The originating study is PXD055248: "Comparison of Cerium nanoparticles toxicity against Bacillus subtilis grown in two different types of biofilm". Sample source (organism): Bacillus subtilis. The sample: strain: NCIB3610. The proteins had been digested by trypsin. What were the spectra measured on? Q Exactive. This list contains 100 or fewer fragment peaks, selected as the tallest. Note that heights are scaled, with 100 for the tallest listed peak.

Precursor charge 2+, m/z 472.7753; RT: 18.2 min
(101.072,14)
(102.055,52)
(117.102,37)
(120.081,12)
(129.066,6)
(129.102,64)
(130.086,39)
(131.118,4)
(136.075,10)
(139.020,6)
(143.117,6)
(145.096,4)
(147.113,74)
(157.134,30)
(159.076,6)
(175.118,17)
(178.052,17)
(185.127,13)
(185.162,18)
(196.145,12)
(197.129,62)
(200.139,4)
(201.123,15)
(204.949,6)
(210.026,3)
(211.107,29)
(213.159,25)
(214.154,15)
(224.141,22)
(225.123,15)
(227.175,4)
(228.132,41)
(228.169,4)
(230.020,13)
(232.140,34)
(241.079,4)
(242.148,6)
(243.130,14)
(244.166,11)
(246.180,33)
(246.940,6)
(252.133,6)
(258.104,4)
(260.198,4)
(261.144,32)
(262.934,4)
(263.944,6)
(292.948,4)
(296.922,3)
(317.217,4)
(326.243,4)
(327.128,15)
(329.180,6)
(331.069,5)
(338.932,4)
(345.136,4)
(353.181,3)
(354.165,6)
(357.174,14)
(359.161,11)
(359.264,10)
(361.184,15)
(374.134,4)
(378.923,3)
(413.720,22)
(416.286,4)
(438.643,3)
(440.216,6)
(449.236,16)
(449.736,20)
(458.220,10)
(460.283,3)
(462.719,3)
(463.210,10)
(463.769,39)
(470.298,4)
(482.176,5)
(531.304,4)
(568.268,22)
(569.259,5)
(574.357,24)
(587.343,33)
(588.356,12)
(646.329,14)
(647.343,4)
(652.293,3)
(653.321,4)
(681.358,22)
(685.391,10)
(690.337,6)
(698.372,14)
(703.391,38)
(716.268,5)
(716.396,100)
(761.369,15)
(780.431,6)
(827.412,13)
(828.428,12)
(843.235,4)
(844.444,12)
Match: QLESQLVK - 99%
Matched intensity: 37%; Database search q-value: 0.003; Protein: Protein translocase subunit SecY (secY, P16336); Residues: 415-422; Organism: Bacillus subtilis; Order not shown by the fragments: Q1-L2
Peak assignments: {"147.11": "y1", "129.10": "y1-H2O", "102.06": "imm E", "130.09": "y1-NH3", "463.77": "prec-H2O++", "703.39": "y6", "246.18": "y2", "574.36": "y5", "224.14": "b2-H2O", "568.27": "b5-H2O", "681.36": "b6-H2O", "214.15": "a2", "225.12": "b2-NH3", "101.07": "a1", "244.17": "y4++", "359.26": "y3", "458.22": "b4", "685.39": "y6-H2O", "329.18": "SQL internal", "242.15": "b2", "780.43": "b7-H2O", "440.22": "b4-H2O", "354.17": "b3-NH3", "569.26": "b5-NH3", "470.30": "y4-NH3", "228.17": "y2-H2O", "353.18": "b3-H2O"}